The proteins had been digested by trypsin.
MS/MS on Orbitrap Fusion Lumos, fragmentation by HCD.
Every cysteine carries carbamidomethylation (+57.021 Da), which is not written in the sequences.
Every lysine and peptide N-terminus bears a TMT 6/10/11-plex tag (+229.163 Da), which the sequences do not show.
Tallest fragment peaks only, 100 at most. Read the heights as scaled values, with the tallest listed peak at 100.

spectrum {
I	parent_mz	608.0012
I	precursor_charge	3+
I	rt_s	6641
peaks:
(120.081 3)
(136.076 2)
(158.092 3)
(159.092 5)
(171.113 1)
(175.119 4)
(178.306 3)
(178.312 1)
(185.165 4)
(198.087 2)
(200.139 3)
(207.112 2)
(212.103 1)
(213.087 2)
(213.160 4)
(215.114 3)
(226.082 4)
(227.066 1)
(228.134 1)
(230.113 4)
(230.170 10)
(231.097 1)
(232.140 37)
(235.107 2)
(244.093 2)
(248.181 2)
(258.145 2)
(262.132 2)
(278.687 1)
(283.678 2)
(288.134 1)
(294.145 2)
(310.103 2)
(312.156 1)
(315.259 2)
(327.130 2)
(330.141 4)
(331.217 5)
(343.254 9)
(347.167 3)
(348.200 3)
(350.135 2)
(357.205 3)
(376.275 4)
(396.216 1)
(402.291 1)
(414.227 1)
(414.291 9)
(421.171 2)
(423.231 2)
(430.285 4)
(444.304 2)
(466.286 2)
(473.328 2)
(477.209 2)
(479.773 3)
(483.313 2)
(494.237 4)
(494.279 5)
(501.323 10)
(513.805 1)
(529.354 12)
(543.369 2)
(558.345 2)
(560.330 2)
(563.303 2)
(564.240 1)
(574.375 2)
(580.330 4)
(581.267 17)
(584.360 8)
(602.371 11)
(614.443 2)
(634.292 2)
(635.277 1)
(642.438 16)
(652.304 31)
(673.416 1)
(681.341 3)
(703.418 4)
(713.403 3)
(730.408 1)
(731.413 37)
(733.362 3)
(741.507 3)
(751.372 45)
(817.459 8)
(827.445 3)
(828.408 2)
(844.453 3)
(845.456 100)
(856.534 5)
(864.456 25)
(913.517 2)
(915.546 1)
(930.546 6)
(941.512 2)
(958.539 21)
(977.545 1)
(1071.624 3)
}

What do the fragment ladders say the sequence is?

Since the precursor at m/z 608.0012 has charge 3+, its neutral mass is 1820.982 Da.

y fragments, read from the C-terminus, starting with one water and one proton (19.018):
y1 175.119: +156.101 = R
y2 232.140: +57.021 = G
y3 347.167: +115.027 = D
y4 494.237: +147.070 = F
y5 581.267: +87.030 = S
y6 652.304: +71.037 = A
y7 751.372: +99.068 = V
y8 864.456: +113.084 = L/I
y9 977.545: +113.089 = L/I
Delta (MH+ - last y): 844.44 = residues left unassigned

Starting from a proton (1.007), the b series reads from the N-terminus:
b1 343.254: +342.247 = L/I with the terminal +229.16
b2 414.291: +71.037 = A
b3 501.323: +87.032 = S
b4 602.371: +101.048 = T
b5 731.413: +129.042 = E
b6 845.456: +114.043 = N
b7 958.539: +113.083 = L/I
b8 1071.624: +113.085 = L/I

We match the spectrum to LASTENIIVASFDGR, calculated mass 1820.984 Da. Caveat: nothing in these steps tells L from I.

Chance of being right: 99%
Peak annotations: 845.46 b6, 751.37 y7, 232.14 y2, 731.41 b5, 652.30 y6, 864.46 y8, 958.54 b7, 581.27 y5, 602.37 b4, 230.17 tag ion, 501.32 b3, 414.29 b2, 343.25 b1, 817.46 a6, 584.36 b4-H2O, 930.55 a7, 175.12 y1, 226.08 int(EN-H2O), 185.17 int(IV-CO), 703.42 a5, 330.14 y3-NH3, 494.24 y4, 213.16 int(IV), 200.14 int(NI-CO), 120.08 Imm-F, 347.17 y3, 1071.62 b8, 158.09 y1-NH3, 713.40 b5-H2O, 733.36 y7-H2O, 215.11 y2-NH3, 827.45 b6-H2O, 477.21 y4-NH3, 421.17 int(ASFD), 574.38 a4, 244.09 int(EN), 258.15 int(VAS), 473.33 a3, 634.29 y6-H2O, 235.11 int(SF), 315.26 a1, 483.31 b3-H2O, 350.14 int(SFD), 207.11 int(SF-CO), 213.09 int(TE-H2O), 941.51 b7-NH3, 228.13 int(NI), 231.10 int(TE), 171.11 int(VA), 635.28 y6-NH3, 564.24 y5-NH3, 977.55 y9